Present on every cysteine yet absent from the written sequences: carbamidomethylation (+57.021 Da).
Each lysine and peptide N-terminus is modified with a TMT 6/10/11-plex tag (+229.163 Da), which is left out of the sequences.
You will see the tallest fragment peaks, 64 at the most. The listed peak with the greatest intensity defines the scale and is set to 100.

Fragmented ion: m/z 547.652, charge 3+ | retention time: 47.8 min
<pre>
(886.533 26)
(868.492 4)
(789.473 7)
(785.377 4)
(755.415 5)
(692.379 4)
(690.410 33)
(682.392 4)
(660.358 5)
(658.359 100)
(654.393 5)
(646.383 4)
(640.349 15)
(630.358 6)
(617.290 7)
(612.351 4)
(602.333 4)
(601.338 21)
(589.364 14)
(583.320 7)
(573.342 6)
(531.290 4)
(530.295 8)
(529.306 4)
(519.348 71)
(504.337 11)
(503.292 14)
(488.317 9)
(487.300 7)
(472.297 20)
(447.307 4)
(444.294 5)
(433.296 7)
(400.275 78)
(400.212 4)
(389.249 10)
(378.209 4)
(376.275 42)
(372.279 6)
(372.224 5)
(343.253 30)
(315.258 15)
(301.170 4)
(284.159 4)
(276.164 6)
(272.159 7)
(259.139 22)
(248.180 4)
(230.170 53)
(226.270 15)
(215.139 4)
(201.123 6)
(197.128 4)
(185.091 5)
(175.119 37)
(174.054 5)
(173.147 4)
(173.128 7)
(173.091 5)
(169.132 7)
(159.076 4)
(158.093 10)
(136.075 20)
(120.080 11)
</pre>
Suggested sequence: LEEGPPVTTVLTR (very strong)
Modifications: only the fixed ones | Monoisotopic mass: 1639.9348 Da | Explained intensity: 54% | Bonds covered: 12 of 12 | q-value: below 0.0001 | Observed mass: 1639.934 Da | Order taken from the database: none
Annotation: 658.359 [b4]; 230.170 [intact tag]; 175.119 [y1]; 690.410 [y6]; 343.253 [b1]; 886.533 [y8]; 259.139 [y2-NH3]; 601.338 [b3]; 472.297 [b2]; 640.349 [b4-H2O]; 315.258 [a1]; 589.364 [y5]; 389.249 [y3]; 158.093 [y1-NH3]; 488.317 [y4]; 789.473 [y7]; 169.132 [internal-PV-CO]; 173.128 [internal-VT-CO]; 583.320 [b3-H2O]; 573.342 [a3]; 276.164 [y2]; 201.123 [internal-VT]; 755.415 [b5]; 372.224 [y3-NH3]; 197.128 [internal-PV]; 215.139 [internal-LT]

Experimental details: Organism of origin: Homo sapiens. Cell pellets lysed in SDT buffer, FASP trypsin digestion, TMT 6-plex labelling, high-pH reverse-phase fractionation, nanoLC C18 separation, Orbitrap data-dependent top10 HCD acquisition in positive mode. Sample conditions: strain: SaOS-2; material: osteosarcoma cells; tmt mix: MST4 overexpression and empty vector control, three replicates each. Proteins were proteolysed with trypsin. Fragment spectra were generated by HCD and measured on Orbitrap Fusion.